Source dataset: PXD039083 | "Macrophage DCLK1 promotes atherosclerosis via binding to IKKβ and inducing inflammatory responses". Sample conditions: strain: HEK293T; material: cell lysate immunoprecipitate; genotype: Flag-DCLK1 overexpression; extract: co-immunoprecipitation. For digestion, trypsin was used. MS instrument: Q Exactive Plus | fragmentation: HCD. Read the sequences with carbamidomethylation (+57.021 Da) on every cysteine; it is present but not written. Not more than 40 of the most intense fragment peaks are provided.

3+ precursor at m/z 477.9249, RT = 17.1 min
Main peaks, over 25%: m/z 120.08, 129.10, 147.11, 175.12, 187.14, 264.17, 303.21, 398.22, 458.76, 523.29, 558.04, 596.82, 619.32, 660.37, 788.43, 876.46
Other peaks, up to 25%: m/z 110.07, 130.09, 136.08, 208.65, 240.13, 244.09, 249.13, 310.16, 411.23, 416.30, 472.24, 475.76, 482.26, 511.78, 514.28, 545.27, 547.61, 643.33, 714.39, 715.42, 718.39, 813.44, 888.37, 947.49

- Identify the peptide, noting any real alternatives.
  1. KGGELASAVHAYTK (prob. 99%)

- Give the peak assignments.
  - y1+ +K, 147.11
- y3+ +YT, 411.23
- y4+ +A, 482.26
- y5+ +H, 619.32
- y5++, 310.16
- y6+ +V, 718.39
- y8+ +SA, 876.46
- y9+ +A, 947.49
- b7+, 643.33
- b9+ +AV, 813.44
- b10++ +H, 475.76
- y1-H2O+, 129.10
- y1-NH3+, 130.09
- b9-H2O++, 398.22
- int. GGE, 244.09
- Imm-H, 110.07
- Imm-Y, 136.08

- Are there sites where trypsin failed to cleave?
  Missed cleavage count: 1; located after K1.